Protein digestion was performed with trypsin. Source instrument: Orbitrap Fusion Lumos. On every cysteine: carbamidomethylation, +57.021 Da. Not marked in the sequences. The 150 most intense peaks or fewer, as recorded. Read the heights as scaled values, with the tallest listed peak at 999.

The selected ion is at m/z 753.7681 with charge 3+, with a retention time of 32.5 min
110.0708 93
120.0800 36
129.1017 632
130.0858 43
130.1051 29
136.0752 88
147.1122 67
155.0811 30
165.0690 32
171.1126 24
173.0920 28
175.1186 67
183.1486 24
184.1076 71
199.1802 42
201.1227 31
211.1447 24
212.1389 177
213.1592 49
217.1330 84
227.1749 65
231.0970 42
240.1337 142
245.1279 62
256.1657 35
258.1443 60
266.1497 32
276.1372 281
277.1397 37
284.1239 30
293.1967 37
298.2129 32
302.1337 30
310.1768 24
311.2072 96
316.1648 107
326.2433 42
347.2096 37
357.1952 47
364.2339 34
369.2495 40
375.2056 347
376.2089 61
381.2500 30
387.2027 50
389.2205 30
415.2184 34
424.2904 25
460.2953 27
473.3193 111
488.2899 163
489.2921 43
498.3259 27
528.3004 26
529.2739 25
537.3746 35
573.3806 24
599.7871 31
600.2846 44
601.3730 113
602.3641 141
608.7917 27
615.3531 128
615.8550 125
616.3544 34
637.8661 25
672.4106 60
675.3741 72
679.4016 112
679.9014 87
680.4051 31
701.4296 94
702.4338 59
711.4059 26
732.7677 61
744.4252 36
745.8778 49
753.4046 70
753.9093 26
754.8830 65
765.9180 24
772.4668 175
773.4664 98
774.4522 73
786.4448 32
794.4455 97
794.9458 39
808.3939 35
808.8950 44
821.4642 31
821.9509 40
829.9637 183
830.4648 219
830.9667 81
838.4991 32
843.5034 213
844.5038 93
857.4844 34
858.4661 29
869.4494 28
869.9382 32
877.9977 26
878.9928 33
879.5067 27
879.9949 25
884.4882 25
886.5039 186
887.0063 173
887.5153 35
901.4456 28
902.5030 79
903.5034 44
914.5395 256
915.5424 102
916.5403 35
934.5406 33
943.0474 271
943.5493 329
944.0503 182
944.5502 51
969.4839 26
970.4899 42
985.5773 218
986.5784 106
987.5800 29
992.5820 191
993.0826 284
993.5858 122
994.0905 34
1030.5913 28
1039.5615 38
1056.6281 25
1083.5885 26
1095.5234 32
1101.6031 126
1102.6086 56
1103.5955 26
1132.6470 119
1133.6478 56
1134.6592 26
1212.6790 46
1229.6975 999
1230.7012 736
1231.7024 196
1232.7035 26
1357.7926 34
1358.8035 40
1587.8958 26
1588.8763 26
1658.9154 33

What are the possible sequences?
M[Oxidation]KVLIATEKPFAAAAVEGIRK, probability 0.99

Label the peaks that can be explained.
120.08  F immonium
129.10  y1-H2O
130.09  y1-NH3
130.11  y1-H2O M+1
147.11  y1
155.08  int(AT-H2O)
171.11  int(AV)
173.09  int(AT)
199.18  int(LI-CO)
212.14  b2-CH4SO
213.16  int(VL)
217.13  int(PF-CO)
227.17  int(LI)
231.10  int(TE)
240.13  int(EK-H2O)
245.13  int(PF)
258.14  int(EK)
276.14  b2
277.14  b2 M+1
284.12  int(ATE-H2O)
298.21  int(LIA)
302.13  int(ATE)
311.21  b3-CH4SO
316.16  int(PFA)
326.24  int(VLI)
347.21  a3
357.20  b3-H2O
375.21  b3
376.21  b3 M+1
387.20  int(PFAA)
415.22  int(IATE)
424.29  b4-CH4SO
460.30  a4
473.32  y4
488.29  b4
489.29  b4 M+1
529.27  int(PFAAAA)
537.37  b5-CH4SO
573.38  a5
601.37  b5
602.36  y5
615.35  y12++
615.86  y12++ M+1
616.35  y12++ M+2
637.87  b11++
672.41  b6
679.40  y13++
679.90  y13++ M+1
680.41  y13++ M+2
701.43  y6
702.43  y6 M+1
772.47  y7
773.47  y7 M+1
794.45  y15++
794.95  y15++ M+1
829.96  y16++
830.46  y16++ M+1
830.97  y16++ M+2
838.50  b8-CH4SO
843.50  y8
844.50  y8 M+1
878.00  y17-NH3++
884.49  b8-H2O
886.50  y17++
887.01  y17++ M+1
887.52  y17++ M+2
902.50  b8
903.50  b8 M+1
914.54  y9
915.54  y9 M+1
916.54  y9 M+2
934.54  y18-NH3++
943.05  y18++
943.55  y18++ M+1
944.05  y18++ M+2
944.55  y18++ M+3
985.58  y10
986.58  y10 M+1
987.58  y10 M+2
992.58  y19++
993.08  y19++ M+1
993.59  y19++ M+2
994.09  y19++ M+3
1030.59  b9
1056.63  y20++
1132.65  y11
1133.65  y11 M+1
1134.66  y11 M+2
1212.68  y12-NH3
1229.70  y12
1230.70  y12 M+1
1231.70  y12 M+2
1232.70  y12 M+3
1357.79  y13
1358.80  y13 M+1
1587.90  y15
1658.92  y16